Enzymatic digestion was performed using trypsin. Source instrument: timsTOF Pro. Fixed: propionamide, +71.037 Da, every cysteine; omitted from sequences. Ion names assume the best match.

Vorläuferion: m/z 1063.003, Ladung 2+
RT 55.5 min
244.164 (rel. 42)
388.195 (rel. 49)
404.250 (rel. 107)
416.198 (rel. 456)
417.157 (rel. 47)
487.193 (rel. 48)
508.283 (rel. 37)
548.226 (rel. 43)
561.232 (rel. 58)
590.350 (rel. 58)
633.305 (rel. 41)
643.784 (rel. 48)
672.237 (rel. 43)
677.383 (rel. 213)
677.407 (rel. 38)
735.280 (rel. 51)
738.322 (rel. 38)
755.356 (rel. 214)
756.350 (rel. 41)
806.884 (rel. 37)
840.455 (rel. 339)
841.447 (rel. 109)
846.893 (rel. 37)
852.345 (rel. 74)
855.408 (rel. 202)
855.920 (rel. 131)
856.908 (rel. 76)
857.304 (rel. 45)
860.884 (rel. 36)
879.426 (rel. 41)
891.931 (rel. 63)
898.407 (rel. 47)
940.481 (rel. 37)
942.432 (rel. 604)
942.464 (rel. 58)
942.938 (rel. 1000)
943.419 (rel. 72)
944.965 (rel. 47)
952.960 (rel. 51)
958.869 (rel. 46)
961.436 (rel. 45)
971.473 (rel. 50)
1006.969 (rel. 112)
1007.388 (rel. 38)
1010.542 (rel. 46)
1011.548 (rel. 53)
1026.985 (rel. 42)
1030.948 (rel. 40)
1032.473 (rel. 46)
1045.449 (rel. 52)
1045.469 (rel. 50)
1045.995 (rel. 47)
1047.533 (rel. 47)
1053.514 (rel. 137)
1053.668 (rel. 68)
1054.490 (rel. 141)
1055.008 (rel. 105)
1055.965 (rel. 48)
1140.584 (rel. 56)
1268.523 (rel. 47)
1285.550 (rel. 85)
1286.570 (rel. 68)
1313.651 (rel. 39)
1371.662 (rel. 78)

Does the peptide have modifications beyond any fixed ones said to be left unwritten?
No modifications to list.

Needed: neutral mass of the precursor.
Take the m/z, subtract 1.00728, multiply what remains by 2, and you get 2123.991 Da.

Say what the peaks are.
942.938 -> y17++ isotope; 942.432 -> y17++; 416.198 -> b3; 840.455 -> y8; 755.356 -> b6; 677.383 -> y7; 855.408 -> y16++; 1054.490 -> parent-NH3++; 404.250 -> y4; 1285.550 -> b11; 590.350 -> y6; 1011.548 -> y10 isotope; 388.195 -> a3; 1268.523 -> b11-NH3; 1010.542 -> y10; 1313.651 -> y12; 738.322 -> b6-NH3; 806.884 -> y15++; 846.893 -> y16-NH3++

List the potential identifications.
IQCPNQGCEAVYSSVSGLK (almost certain, 99%)

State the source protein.
Zinc finger protein 512 (ZNF512, Q96ME7), residues 406 to 424.

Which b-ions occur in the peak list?
b3, b6 and b11.

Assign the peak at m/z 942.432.
That peak, m/z 942.432, is y17++: the last 17 residues (CPNQGCEAVYSSVSGLK), charge 2+.